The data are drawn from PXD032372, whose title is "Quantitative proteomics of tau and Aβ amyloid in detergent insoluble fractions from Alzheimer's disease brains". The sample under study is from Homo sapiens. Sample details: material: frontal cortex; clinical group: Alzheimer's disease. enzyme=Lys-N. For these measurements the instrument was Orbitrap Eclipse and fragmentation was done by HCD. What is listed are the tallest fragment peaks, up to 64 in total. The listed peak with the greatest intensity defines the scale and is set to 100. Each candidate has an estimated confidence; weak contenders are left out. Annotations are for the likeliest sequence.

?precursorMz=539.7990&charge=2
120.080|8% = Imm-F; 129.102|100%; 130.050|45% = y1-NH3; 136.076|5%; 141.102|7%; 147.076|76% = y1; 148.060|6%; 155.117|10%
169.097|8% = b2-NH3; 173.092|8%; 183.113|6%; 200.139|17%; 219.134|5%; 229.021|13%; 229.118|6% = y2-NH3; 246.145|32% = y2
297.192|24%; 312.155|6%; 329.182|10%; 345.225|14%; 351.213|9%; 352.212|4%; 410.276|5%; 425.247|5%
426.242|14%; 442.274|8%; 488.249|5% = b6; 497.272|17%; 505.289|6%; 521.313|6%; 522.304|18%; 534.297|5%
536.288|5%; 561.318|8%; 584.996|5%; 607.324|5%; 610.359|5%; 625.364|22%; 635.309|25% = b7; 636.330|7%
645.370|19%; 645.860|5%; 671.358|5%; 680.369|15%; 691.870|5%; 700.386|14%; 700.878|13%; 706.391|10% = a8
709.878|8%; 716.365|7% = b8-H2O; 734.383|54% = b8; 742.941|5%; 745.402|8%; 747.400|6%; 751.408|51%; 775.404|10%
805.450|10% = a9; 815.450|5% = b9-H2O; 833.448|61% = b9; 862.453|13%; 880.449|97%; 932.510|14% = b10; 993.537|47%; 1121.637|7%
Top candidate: KGASGSFVVVQ (prob. 99%)
Formula: C48H79N13O15 | Bonds covered: 5 of 10 | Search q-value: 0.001 | Protein: Heterochromatin protein 1-binding protein 3 (HP1BP3, Q5SSJ5) | Precursor neutral mass: 1077.583 Da
Looks chimeric with: KAEPAKIEAFRASLS/3 at m/z 539.97, with 200.139 [b2]; 219.134 [y2]; 329.182 [b3]; 497.272 [b5]; 625.364 [b6]; 680.369 [y6]; 751.408 [y7]; 880.449 [y8]; 993.537 [y9]